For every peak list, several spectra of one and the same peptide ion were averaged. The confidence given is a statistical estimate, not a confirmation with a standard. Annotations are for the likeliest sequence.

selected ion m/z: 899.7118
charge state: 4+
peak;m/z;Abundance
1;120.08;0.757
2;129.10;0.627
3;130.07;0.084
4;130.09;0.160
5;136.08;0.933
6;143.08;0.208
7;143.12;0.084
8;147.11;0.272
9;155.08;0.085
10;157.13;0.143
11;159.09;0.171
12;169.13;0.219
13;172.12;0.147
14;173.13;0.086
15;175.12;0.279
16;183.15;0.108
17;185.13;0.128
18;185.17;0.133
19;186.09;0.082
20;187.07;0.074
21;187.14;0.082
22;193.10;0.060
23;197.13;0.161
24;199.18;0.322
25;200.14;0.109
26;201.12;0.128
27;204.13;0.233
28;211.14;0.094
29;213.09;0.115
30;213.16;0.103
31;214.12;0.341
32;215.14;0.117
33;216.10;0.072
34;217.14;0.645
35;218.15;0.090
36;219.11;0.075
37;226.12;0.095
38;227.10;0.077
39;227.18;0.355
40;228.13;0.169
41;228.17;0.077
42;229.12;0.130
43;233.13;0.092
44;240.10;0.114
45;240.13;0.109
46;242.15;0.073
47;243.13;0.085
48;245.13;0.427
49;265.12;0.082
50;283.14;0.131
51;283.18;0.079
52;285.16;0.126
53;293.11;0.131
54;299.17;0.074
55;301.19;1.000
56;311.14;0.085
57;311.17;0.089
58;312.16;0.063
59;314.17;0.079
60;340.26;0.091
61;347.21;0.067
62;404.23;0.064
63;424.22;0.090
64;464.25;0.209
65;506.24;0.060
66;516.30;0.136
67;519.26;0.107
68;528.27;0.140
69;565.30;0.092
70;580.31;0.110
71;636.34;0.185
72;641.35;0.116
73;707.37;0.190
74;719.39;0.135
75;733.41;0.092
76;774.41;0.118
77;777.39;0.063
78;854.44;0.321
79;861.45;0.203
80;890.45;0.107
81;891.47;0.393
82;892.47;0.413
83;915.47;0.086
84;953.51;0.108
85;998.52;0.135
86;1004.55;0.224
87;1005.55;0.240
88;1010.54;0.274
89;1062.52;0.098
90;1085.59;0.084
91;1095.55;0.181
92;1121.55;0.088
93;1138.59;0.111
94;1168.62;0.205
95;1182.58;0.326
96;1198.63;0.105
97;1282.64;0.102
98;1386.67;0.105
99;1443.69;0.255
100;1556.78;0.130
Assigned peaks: 147.11 [y1+], 204.13 [y2+], 301.19 [y3+], 464.25 [y4+], 565.30 [y5+], 636.34 [y6+], 707.37 [y7+], 854.44 [y8+], 953.51 [y9+], 1010.54 [y10+], 1138.59 [y11+], 227.18 [b2+], 340.26 [b3+], 915.47 [b8+], 129.10 [y1-H2O+], 130.09 [y1-NH3+], 283.18 [y3-H2O+], 1121.55 [y11-NH3+], 199.18 [a2+], 242.15 [internal-ALG], 285.16 [internal-QGV], 314.17 [internal-EAL], 424.22 [internal-LFY], 120.08 [imm(F)], 136.08 [imm(Y)]
Top hit: IILM[Oxidation]NNEALGLVHQQQSLFYEQGVFAATYPGK
Chance of being right: 99%
Mods: oxidation on M4
Molecular formula: C164H251N41O48S
Explained intensity: 39%
From protein: Acetolactate synthase isozyme 1 large subunit (ilvB, P08142)
Position in protein: 466-497
Taxon: Escherichia coli
Order not fixed by the main ion series: M4-A8, L9-E21

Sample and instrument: Sample origin: Escherichia coli. Peptide fragmentation: HCD.